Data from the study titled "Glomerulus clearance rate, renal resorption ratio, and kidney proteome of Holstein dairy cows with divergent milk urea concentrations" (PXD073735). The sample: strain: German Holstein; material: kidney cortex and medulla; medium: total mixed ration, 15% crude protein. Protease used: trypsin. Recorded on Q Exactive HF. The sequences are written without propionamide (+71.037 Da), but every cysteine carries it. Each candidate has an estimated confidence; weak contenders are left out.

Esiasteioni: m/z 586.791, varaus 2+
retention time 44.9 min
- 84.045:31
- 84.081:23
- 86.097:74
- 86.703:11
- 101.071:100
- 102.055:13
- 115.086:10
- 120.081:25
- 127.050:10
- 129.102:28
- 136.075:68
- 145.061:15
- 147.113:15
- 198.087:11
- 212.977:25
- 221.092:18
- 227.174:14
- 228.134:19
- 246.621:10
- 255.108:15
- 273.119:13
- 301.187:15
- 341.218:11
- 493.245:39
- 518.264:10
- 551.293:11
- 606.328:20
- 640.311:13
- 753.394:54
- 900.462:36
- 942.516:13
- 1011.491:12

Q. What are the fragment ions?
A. 147.113 = y1, 493.245 = y4, 606.328 = y5, 753.394 = y6, 900.462 = y7, 145.061 = b2, 273.119 = b3, 129.102 = y1-18, 301.187 = y3-18, 1011.491 = y8-17, 127.050 = b2-18, 255.108 = b3-18, 84.045 = imm Q-17, 84.081 = imm K-17, 86.097 = imm L/I, 101.071 = imm Q, 120.081 = imm F

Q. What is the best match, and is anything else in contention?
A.
1) GSQFFICTAK	secure, 99%

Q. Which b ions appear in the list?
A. b2 and b3.

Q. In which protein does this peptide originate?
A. Peptidyl-prolyl cis-trans isomerase A (PPIA, P62935), residues 109 to 118; number of other genes with the same peptide: 4.

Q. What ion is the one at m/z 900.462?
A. Peak at m/z 900.462, assigned y7: the last 7 residues (FFICTAK), charge 1+.

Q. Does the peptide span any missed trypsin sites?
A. No, none.